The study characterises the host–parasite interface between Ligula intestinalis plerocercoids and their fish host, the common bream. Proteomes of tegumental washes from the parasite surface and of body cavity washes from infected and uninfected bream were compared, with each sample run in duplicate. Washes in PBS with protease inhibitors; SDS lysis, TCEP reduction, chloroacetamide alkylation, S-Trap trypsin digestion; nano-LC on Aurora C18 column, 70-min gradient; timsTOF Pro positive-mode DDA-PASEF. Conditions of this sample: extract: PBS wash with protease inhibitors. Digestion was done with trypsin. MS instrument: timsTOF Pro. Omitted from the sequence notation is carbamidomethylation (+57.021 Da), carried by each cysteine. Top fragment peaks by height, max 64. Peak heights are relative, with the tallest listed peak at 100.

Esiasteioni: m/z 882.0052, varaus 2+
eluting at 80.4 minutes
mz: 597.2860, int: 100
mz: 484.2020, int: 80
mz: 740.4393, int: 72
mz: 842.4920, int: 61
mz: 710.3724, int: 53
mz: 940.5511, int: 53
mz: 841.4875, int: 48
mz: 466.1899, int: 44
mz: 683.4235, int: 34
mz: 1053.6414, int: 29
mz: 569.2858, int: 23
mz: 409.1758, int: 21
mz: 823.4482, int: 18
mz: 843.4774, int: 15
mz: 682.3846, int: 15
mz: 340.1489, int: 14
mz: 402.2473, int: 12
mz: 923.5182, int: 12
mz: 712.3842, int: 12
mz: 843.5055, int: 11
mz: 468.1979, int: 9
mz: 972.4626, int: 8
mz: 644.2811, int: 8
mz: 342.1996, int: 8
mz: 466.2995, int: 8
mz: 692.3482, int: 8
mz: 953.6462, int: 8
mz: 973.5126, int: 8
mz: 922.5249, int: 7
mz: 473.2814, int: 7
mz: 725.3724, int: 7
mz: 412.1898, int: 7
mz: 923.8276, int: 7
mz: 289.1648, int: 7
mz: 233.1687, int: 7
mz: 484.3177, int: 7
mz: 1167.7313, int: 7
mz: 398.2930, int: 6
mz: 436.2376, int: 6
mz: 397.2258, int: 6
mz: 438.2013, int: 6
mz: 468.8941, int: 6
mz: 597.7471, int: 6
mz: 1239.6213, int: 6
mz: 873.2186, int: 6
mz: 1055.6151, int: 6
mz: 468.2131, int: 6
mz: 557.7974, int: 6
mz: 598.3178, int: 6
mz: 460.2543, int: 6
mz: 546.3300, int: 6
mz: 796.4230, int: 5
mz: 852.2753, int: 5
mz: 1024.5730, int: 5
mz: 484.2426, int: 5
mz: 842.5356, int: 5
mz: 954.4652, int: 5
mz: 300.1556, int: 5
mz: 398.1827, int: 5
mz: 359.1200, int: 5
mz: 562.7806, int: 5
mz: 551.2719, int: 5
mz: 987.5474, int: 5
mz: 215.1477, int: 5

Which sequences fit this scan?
{"[Gln->pyro-Glu]-QLDSGLLLVTGPLAINR": 0.99}

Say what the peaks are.
597.2860: b6
484.2020: b5
740.4393: y7
710.3724: b7
940.5511: y9
841.4875: y8
466.1899: b5-H2O
683.4235: y6
1053.6414: y10
409.1758: b4-H2O
823.4482: b8
340.1489: b3
402.2473: y3
923.5182: y9-NH3
692.3482: b7-H2O
922.5249: b9
473.2814: y4
289.1648: y2

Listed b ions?
b3, b5, b6, b7, b8 and b9.

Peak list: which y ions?
y2, y3, y4, y6, y7, y8, y9 and y10.